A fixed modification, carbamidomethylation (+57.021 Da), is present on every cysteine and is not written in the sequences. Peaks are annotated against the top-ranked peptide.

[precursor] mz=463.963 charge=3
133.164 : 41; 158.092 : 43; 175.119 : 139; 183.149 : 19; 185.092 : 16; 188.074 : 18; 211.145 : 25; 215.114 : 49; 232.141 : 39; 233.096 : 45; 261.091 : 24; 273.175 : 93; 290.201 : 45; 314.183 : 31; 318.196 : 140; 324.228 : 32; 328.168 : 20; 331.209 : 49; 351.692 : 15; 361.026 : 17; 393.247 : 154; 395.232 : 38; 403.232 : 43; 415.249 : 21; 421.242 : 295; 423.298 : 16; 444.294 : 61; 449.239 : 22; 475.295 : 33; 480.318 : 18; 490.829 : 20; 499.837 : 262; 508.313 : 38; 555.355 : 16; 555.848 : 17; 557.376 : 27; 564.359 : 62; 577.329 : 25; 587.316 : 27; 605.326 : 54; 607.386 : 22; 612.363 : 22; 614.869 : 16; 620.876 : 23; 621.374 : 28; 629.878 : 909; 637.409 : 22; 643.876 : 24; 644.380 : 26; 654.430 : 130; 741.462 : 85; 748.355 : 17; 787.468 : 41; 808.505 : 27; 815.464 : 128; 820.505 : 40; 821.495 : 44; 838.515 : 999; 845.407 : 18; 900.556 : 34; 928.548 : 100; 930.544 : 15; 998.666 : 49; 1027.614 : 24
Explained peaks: [(838.515, "y8"), (629.878, "y11++"), (421.242, "internal-MEK(+32.06)"), (499.837, "y9++"), (175.119, "y1"), (654.430, "y6"), (741.462, "y7"), (564.359, "y10++"), (444.294, "y4"), (998.666, "y9"), (215.114, "y2-NH3"), (331.209, "y3"), (233.096, "internal-ME-CO"), (290.201, "internal-EK(+32.06)"), (821.495, "y8-NH3"), (158.092, "y1-NH3"), (403.232, "internal-MEK(+32.06)-H2O"), (820.505, "y8-H2O"), (232.141, "y2"), (395.232, "internal-PSPL"), (508.313, "internal-PSPLL"), (324.228, "internal-PLL"), (314.183, "y3-NH3"), (621.374, "y11-H2O++ isotope"), (557.376, "y5"), (211.145, "internal-PL"), (261.091, "internal-ME"), (620.876, "y11-H2O++"), (637.409, "y6-NH3"), (607.386, "internal-PSPLLV"), (490.829, "y9-H2O++"), (183.149, "internal-PL-CO"), (480.318, "internal-PLLVG"), (555.848, "y10-NH3++"), (423.298, "internal-PLLV"), (185.092, "internal-PS"), (555.355, "y10-H2O++")]
Putative peptide: (+32.06)-VMEK(+32.06)PSPLLVGR
Confidence: 0.90
Calculated mass: 1388.8665 Da | Bonds covered: 11 of 11 | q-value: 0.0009 | Observed mass: 1388.867 Da | Order not shown by the fragments: none

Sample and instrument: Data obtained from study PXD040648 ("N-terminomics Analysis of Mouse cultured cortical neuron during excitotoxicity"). Sample source (organism): Mus musculus. Sample details: strain: C57BL/6; material: primary cortical neurons (embryonic, 7 days in vitro); medium: neurobasal medium with B27; extract: N-terminal peptide enrichment (TAILS); fraction: fraction 2. The proteins had been digested by trypsin. Fragmentation was carried out by HCD, with LTQ Orbitrap as the instrument.